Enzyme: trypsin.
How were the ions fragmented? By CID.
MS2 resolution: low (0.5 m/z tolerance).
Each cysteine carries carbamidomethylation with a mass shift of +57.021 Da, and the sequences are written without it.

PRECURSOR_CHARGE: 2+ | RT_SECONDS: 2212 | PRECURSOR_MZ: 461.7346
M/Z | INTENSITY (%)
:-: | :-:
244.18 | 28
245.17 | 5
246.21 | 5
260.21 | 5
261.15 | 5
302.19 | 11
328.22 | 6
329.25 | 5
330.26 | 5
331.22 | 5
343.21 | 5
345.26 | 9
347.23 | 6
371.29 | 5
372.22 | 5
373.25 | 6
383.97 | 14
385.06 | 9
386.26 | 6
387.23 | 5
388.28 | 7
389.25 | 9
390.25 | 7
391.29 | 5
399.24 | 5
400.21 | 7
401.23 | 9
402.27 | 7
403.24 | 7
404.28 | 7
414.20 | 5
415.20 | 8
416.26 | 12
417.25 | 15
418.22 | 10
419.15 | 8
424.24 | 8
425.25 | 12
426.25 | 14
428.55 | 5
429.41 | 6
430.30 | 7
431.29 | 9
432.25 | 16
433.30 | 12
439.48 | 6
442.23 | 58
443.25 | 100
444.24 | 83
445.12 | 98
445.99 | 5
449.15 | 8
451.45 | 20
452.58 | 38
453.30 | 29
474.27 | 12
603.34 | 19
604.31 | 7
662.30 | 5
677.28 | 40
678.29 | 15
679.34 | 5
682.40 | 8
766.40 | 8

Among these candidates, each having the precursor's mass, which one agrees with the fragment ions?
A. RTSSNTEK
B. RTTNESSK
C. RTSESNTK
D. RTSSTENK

D
Per candidate, the matched b and y ions number 6 for A, 4 for B, 6 for C and 10 for D.

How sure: firm, 98%
Fragment ions:
y2-NH3	244.18
b3-NH3	328.22
b3	345.26
y3-H2O	372.22
y3-NH3	373.25
y7²⁺	383.97
b4-H2O	414.20
b4-NH3	415.20
b4	432.25
parent-H2O²⁺	452.58
y4-NH3	474.27
b6	662.30
y7	766.40